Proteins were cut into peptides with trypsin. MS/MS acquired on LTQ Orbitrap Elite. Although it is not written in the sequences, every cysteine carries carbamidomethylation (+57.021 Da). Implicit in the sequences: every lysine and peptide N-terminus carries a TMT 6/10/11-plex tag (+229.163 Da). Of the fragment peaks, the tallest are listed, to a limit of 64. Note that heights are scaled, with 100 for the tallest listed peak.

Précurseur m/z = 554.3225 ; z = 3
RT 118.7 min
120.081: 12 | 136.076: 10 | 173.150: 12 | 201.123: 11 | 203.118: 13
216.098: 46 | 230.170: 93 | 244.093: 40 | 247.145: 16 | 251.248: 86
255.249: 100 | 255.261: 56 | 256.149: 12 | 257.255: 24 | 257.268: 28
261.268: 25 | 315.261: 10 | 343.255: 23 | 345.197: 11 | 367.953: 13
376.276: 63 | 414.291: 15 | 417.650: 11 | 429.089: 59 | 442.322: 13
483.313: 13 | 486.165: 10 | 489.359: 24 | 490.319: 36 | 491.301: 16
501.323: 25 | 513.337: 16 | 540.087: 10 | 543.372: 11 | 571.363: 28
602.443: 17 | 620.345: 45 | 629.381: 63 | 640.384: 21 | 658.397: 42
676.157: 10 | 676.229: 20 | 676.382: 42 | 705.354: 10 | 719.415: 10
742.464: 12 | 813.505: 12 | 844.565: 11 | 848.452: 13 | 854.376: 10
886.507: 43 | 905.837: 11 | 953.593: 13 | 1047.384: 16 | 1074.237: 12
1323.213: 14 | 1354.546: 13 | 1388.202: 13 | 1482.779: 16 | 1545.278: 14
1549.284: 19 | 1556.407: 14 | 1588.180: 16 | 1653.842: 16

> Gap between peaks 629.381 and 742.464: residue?
The separation is 113.083, consistent with leucine or isoleucine (L/I) at residue mass 113.084.

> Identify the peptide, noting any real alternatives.
ALSQLAEVEDK
Conf.: 0.98

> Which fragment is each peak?
- cleaved tag, 230.170
- y1, 376.276
- b2, 414.291
- b3-H2O, 483.313
- y2, 491.301
- b3, 501.323
- y3, 620.345
- b4, 629.381
- y4, 719.415
- b5, 742.464
- b6, 813.505
- y5, 848.452

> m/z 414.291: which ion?
Peak m/z 414.291 -> b2: the first 2 residues (AL), charge 1+.

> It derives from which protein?
Sorting nexin-1 (A0A3Q2CTD2), residues 583 to 593 (shared; other genes: 1).